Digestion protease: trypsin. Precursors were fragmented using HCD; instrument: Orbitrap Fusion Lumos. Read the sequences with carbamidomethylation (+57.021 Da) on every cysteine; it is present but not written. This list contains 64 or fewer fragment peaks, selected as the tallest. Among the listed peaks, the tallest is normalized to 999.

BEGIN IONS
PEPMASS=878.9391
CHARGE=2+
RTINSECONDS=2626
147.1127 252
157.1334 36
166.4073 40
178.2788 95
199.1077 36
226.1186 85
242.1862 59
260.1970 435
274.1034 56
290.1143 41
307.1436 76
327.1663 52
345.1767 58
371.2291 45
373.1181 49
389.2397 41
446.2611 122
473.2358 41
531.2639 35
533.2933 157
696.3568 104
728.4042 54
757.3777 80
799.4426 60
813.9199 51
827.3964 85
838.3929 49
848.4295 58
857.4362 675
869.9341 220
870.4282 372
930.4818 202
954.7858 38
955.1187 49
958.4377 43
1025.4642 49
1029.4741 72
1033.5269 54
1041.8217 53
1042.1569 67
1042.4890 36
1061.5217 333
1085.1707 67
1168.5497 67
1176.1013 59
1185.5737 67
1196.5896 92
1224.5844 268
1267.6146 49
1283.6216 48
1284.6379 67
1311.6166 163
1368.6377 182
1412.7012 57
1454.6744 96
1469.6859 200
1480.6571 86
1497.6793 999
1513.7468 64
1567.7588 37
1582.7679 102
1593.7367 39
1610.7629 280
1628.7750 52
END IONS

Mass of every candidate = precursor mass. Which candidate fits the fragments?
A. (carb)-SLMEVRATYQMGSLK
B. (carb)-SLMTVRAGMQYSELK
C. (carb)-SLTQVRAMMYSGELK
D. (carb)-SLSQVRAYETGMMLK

(carb)-SLTQVRAMMYSGELK, candidate C. A count of matched b and y ions gives 7 for A, 9 for B, 27 for C and 7 for D.

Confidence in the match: strong, 90%
Labelled peaks: y1 at 147.1127; b2-18 at 226.1186; y2-18 at 242.1862; y2 at 260.1970; int(SGE) at 274.1034; b3-18 at 327.1663; b3 at 345.1767; y3-18 at 371.2291; y3 at 389.2397; y4 at 446.2611; b4 at 473.2358; b9^2 at 531.2639; y5 at 533.2933; y6 at 696.3568; b6 at 728.4042; y13^2 at 757.3777; b7 at 799.4426; y14^2 at 813.9199; y7 at 827.3964; prec-18^2 at 869.9341; prec-17^2 at 870.4282; b8 at 930.4818; y8 at 958.4377; y9 at 1029.4741; a9 at 1033.5269; b9 at 1061.5217; y10-17 at 1168.5497; y10 at 1185.5737; a10 at 1196.5896; b10 at 1224.5844; y11-17 at 1267.6146; a11 at 1283.6216; y11 at 1284.6379; b11 at 1311.6166; b12 at 1368.6377; y12 at 1412.7012; a13 at 1469.6859; b13-17 at 1480.6571; b13 at 1497.6793; y13 at 1513.7468; a14 at 1582.7679; b14-17 at 1593.7367; b14 at 1610.7629